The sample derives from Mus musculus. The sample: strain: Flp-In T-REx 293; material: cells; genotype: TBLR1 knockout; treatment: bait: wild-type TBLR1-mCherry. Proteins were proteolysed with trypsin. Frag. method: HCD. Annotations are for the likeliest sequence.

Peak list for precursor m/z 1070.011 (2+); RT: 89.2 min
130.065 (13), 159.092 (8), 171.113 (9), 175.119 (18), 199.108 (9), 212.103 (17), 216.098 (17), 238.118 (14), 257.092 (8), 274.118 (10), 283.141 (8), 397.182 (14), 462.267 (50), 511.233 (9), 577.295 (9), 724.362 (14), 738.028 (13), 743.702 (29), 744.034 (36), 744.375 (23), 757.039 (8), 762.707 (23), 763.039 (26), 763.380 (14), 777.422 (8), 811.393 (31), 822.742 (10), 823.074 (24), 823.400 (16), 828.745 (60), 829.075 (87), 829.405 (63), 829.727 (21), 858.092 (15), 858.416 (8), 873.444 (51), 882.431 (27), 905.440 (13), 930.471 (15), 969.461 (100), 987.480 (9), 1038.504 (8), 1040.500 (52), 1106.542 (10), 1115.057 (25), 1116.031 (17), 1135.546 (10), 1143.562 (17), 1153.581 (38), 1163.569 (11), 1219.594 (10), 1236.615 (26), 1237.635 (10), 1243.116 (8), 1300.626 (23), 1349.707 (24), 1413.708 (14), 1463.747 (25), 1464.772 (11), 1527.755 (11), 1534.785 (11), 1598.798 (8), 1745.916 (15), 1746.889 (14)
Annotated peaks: 175.119: y1 +R | 462.267: y4 +STV | 577.295: y5 +D | 724.362: y6 +F | 811.393: y7 +S | 882.431: y8 +A | 969.461: y9 +S | 1040.500: y10 +A | 1153.581: y11 +L | 1300.626: y12 +M[Oxidation] | 1413.708: y13 +L | 1527.755: y14 +N | 1598.798: y15 +A | 905.440: y17²⁺ +PN | 216.098: b2 +TN | 1236.615: y12-CH4SO | 1349.707: y13-CH4SO | 1463.747: y14-CH4SO | 1534.785: y15-CH4SO | 873.444: y17-CH4SO²⁺ | 283.141: internal-PNA | 397.182: internal-NPNA
Proposed peptides:
#1 TNNPNANLM[Oxidation]LASASFDSTVR | 0.99
Modifications: oxidation on M9 | Formula: C88H143N27O33S | Monoisotopic mass: 2138.0062 Da | Explained intensity: 43% | Backbone bonds with an ion: 15 of 19 | Protein: F-box-like/WD repeat-containing protein TBL1XR1 (Tbl1xr1, Q8BHJ5) | Position in protein: 406-425 | Observed mass: 2138.007 Da | Specificity: one end was not made by the enzyme | Order taken from the database: T1-N2, P4-N5, S17-V19